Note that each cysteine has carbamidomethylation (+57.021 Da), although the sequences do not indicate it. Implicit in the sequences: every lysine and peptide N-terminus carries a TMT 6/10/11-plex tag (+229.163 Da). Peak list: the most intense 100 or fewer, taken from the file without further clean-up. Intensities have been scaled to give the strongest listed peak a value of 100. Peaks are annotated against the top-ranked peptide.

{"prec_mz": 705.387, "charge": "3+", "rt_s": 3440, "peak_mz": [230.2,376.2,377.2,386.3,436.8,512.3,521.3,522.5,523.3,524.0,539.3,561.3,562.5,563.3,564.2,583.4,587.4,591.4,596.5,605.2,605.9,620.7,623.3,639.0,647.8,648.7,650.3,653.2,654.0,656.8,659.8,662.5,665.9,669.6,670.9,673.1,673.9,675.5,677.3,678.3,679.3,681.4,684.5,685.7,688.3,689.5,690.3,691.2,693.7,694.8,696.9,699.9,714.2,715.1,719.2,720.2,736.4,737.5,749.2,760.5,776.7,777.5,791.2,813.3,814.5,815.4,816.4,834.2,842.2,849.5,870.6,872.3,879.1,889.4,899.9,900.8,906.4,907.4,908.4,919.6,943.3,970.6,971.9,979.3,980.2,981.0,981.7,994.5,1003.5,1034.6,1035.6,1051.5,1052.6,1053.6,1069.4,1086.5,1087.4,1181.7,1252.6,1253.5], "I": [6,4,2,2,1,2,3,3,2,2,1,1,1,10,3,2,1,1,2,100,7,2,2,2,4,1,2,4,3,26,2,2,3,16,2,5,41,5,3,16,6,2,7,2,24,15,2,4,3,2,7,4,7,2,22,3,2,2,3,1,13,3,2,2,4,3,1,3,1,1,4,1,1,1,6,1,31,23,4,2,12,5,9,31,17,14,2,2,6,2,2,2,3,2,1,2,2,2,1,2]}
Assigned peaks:
605.2 → y6 2+
906.4 → b6
688.3 → y4
719.2 → y8 2+
678.3 → b4
776.7 → y9 2+
563.3 → b3
679.3 → b4 iso1
376.2 → y1
564.2 → b3 iso1
834.2 → y10 2+
662.5 → y7 2+
Leading candidate: SMDDIDYKPTNK
Match probability: 99%
PTMs: only the fixed ones; Elemental formula: C84[13C]12H155N18[15N]3O29S; Theoretical neutral mass: 2113.1334 Da; Share of listed intensity explained: 36%; Bonds covered: 7 of 11; Protein's organism: Homo sapiens; Order taken from the database: S1-M2, Y7-K8, P9-N11

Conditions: The sample under study is from Homo sapiens. Sample details: run type: fraction series; strain: Jurkat; material: cells; health: T-cell acute lymphoblastic leukemia cell line; time: 4 hours; tmt channels: vehicle (DMSO) x3, ALV1 1 µM, ALV2 1 µM; fraction: 6. Proteins were subjected to digestion with trypsin. Fragmentation was carried out by CID, with Orbitrap Fusion Lumos as the instrument. Low-resolution MS/MS; allow 0.5 m/z on fragment masses.